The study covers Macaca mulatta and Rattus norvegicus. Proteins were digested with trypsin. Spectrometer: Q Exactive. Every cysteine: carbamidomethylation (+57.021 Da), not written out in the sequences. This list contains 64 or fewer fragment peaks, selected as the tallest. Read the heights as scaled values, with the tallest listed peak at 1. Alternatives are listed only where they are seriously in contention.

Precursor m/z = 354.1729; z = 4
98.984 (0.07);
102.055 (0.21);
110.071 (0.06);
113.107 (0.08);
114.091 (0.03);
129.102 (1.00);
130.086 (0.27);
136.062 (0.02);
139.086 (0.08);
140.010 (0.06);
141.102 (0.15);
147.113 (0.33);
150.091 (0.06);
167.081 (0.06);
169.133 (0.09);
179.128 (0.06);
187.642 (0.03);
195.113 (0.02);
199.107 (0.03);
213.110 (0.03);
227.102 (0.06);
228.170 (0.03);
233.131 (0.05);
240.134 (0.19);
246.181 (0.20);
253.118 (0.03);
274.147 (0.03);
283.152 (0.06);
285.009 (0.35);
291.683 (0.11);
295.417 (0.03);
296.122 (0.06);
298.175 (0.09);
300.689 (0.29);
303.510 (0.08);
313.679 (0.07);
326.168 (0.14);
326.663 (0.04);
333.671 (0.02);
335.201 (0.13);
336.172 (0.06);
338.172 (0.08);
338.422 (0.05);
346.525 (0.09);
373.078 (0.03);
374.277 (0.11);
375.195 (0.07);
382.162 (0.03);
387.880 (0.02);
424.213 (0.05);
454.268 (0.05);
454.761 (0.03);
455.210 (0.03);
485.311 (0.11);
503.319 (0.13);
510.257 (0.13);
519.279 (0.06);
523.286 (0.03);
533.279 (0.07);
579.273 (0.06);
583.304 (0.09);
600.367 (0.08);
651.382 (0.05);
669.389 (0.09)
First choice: M(+15.99)LEEKS(+79.97)PEKVK
Confidence: almost certain
Elemental formula: C57H101N14O23PS | Error: +0.2 ppm | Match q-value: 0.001 | Measured neutral mass: 1412.662 Da
Peaks accounted for:
| m/z | ion |
|---|---|
| 147.113 | y(1) |
| 246.181 | y(2) |
| 374.277 | y(3) |
| 187.642 | y(3) 2+ |
| 503.319 | y(4) |
| 600.367 | y(5) |
| 300.689 | y(5) 2+ |
| 129.102 | y(1)-H2O |
| 130.086 | y(1)-NH3 |
| 228.170 | y(2)-H2O |
| 179.128 | y(3)-NH3 2+ |
| 485.311 | y(4)-H2O |
| 291.683 | y(5)-H2O 2+ |
| 669.389 | y(6)-H3PO4 |
| 335.201 | y(6)-H3PO4 2+ |
| 326.168 | b(3)-CH4SO |
| 455.210 | b(4)-CH4SO |
| 233.131 | a(2) |
| 338.172 | parent-CH4SO 4+ |
| 454.268 | int PEKV |
| 102.055 | Imm-E |
| 338.422 | parent-CH4SO 4+ 13C |